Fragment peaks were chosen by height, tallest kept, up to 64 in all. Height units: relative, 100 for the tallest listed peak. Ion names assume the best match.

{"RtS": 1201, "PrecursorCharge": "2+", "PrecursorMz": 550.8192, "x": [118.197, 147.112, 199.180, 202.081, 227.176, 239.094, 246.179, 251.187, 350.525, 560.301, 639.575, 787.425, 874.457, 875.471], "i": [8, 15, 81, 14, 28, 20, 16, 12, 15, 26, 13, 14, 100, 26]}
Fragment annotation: y(1)+ = 147.112 | a(2)+ = 199.180 | int SN = 202.081 | b(2)+ = 227.176 | y(2)+ = 246.179 | y(5)+ = 560.301 | y(7)+ = 787.425 | y(8)+ = 874.457
Match: LLSNIAQDVK
Match confidence: very high, 99%
Modified residues: none
Precursor mass error: +0.1 ppm
Explained intensity: 76%
Bond coverage: 5 of 9
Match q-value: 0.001

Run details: The sample was taken from Xenopus laevis. Experimental condition: material: egg extract replicating chromatin; fraction: band 08. The protein sample was treated with trypsin for digestion. Instrument for these spectra: Orbitrap Fusion Lumos.